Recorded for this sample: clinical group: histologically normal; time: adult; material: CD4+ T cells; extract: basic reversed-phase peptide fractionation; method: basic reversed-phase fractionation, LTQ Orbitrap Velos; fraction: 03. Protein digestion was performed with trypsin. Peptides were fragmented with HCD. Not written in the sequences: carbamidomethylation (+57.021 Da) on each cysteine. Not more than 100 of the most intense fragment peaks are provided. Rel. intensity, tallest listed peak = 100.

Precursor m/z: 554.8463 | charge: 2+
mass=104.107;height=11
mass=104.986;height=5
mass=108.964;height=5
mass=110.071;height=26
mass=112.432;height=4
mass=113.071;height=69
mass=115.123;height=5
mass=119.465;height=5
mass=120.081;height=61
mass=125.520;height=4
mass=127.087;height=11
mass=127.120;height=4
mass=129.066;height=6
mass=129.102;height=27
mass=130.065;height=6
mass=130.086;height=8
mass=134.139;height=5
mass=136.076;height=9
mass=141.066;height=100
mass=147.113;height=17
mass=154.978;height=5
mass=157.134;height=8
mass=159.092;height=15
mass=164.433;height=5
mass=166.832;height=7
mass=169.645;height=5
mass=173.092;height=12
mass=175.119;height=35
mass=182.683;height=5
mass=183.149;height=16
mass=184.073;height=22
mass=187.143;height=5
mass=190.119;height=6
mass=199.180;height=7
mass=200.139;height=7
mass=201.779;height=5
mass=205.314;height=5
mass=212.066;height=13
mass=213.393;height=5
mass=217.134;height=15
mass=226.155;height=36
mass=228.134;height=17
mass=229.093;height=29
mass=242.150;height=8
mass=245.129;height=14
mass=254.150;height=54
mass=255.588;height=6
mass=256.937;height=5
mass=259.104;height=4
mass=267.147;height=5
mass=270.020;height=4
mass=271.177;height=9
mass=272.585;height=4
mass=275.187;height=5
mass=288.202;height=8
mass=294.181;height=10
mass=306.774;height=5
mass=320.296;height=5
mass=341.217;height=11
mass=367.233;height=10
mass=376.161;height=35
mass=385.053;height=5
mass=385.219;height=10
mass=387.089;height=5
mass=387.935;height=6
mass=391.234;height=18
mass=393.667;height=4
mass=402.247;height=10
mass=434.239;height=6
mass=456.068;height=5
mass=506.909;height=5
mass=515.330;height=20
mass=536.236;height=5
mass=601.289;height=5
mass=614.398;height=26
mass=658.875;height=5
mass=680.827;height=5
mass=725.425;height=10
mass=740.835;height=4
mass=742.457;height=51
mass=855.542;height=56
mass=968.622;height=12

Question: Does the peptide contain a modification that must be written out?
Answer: Yes, list carbamylation on the N-terminus.

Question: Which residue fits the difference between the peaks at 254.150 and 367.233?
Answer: The match is leucine or isoleucine (L/I): gap 113.083, residue mass 113.084.

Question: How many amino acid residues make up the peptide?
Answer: The peptide has 9 residues.

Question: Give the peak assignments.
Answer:
y_1: 175.119
y_2: 288.202
y_3: 402.247
y_4: 515.330
y_5: 614.398
y_6: 742.457
y_7: 855.542
y_8: 968.622
b_1: 141.066
b_2: 254.150
b_3: 367.233
y_2-NH3: 271.177
y_3-NH3: 385.219
y_6-NH3: 725.425
a_1: 113.071
a_2: 226.155
int. QV-CO: 200.139
int. QV: 228.134
int. LQ: 242.150
int. LQV: 341.217

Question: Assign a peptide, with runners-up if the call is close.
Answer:
1) [Carbamyl]-PILQVINIR | almost certain

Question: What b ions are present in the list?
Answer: b1, b2 and b3.

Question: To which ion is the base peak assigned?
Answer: mz=141.066; ion=b_1; description=the first residue (P), charge 1+

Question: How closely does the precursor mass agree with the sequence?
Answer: The theoretical m/z is 554.8455, which gives an error of +1.5 ppm.

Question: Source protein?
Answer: Replication protein A 70 kDa DNA-binding subunit (RPA1, P27694), residues 23 to 31.